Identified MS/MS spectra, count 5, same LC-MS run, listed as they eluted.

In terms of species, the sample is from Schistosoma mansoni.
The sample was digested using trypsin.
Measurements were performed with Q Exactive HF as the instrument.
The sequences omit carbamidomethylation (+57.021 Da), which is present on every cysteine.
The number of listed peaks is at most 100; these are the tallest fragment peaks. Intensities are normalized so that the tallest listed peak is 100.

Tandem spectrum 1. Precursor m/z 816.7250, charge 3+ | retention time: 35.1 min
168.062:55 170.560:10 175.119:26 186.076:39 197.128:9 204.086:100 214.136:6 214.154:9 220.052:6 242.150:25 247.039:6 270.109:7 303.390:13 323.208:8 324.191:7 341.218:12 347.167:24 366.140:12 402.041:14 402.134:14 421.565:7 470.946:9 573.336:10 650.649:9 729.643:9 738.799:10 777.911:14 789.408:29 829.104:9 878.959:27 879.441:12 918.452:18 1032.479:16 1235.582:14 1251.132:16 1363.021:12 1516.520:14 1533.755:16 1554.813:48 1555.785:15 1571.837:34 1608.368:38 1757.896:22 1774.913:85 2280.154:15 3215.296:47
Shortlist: {"QLVAKNESELIGDR, glycosylated (about 876 Da of glycan, composition uncertain)": "90%"}
Observed mass: 2447.153 Da
Fragment annotation: y1 = 175.119; y3 = 347.167; y5 = 573.336; y7 = 789.408; y8 = 918.452; b2 = 242.150; b3 = 341.218; b3-H2O = 323.208; b3-NH3 = 324.191; a2 = 214.154; oxonium HexNAc-2H2O = 168.062; oxonium HexNAc-H2O = 186.076; oxonium HexNAc = 204.086; oxonium HexHexNAc = 366.140; Y0 = 1571.837; Y1 = 1774.913

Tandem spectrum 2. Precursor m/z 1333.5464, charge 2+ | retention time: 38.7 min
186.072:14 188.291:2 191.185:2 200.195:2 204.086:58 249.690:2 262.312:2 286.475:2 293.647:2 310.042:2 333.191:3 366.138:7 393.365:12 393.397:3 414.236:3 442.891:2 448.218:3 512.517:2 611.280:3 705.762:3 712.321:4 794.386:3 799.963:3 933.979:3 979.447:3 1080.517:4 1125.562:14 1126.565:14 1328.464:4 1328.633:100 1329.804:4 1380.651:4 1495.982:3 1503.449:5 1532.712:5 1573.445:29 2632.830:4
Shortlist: {"LSN(+1540.53)VTYDWK": "90%"}
Observed mass: 2665.078 Da
Stretches of unproven order: L1-V4
Fragment annotation: y2 = 333.191; y3 = 448.218; y4 = 611.280; y5 = 712.321; b4 = 414.236; b8 = 979.447; oxonium HexNAc = 204.086; oxonium HexHexNAc = 366.138; Y0 = 1125.562; Y1 = 1328.633; Y0 13C = 1126.565

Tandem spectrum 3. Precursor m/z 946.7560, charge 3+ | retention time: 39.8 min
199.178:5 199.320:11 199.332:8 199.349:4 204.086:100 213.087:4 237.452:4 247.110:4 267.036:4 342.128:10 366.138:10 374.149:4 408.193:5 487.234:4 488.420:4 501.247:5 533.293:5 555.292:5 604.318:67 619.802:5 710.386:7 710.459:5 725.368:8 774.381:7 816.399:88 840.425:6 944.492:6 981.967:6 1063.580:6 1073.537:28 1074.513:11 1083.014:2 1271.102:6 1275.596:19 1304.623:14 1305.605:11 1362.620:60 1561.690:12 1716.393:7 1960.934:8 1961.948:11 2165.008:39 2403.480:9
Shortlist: {"ILCNVSSDEKPDGAGPFR plus an N-glycan near 876 Da; its composition is open": "90%"}
Observed mass: 2837.246 Da
Fragment annotation: y6 = 604.318; y8 = 816.399; y9 = 944.492; y10 = 1073.537; y12 = 1275.596; y13 = 1362.620; b4 = 501.247; b7 = 774.381; a2 = 199.178; oxonium HexNAc = 204.086; oxonium HexHexNAc = 366.138; Y1²⁺ = 1083.014; Y0 = 1961.948; Y1 = 2165.008; internal PD = 213.087; internal CNV = 374.149; internal LCNV = 487.234

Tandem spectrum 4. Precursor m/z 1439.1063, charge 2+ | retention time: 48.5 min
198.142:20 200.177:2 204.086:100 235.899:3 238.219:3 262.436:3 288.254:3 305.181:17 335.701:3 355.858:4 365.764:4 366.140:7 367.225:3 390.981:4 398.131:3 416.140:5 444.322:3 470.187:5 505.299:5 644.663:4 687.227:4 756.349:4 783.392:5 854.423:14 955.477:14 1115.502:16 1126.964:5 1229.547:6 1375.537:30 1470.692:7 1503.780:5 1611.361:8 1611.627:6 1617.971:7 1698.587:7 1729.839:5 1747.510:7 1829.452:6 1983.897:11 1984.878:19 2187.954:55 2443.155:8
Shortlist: {"DGENVQLN(+892.32)CTAYDTVTGK": "90%"}
Observed mass: 2876.198 Da
Stretches of unproven order: D1-N4, Q6-L7, Y12-D13, T14-V15, T16-K18
Fragment annotation: y3 = 305.181; y5 = 505.299; y7 = 783.392; y8 = 854.423; y9 = 955.477; y10 = 1115.502; y11 = 1229.547; y13 = 1470.692; b4 = 416.140; b7 = 756.349; b4-H2O = 398.131; oxonium HexNAc = 204.086; oxonium HexHexNAc = 366.140; Y0 = 1984.878; Y1 = 2187.954

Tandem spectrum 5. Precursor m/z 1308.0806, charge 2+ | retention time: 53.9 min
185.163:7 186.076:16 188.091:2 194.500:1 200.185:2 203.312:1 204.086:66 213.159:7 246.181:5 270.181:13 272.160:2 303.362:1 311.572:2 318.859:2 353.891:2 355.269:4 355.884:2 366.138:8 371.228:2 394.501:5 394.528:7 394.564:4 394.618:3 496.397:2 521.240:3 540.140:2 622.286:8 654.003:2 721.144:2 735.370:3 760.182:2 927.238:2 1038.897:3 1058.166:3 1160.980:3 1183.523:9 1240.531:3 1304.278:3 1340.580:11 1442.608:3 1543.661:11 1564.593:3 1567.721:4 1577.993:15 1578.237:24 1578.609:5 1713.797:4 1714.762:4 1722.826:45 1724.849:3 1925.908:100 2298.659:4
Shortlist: {"LVGITGSDMN(+892.32)LTCDVK": "90%"}
Observed mass: 2614.147 Da
Stretches of unproven order: L1-V2, T5-N10, C13-D14, V15-K16
Fragment annotation: y2 = 246.181; y4 = 521.240; y5 = 622.286; y6 = 735.370; y12 = 1340.580; b2 = 213.159; b3 = 270.181; a2 = 185.163; oxonium HexNAc-H2O = 186.076; oxonium HexNAc = 204.086; oxonium HexHexNAc = 366.138; Y0 = 1722.826; Y1 = 1925.908; internal GIT = 272.160; internal VGIT = 371.228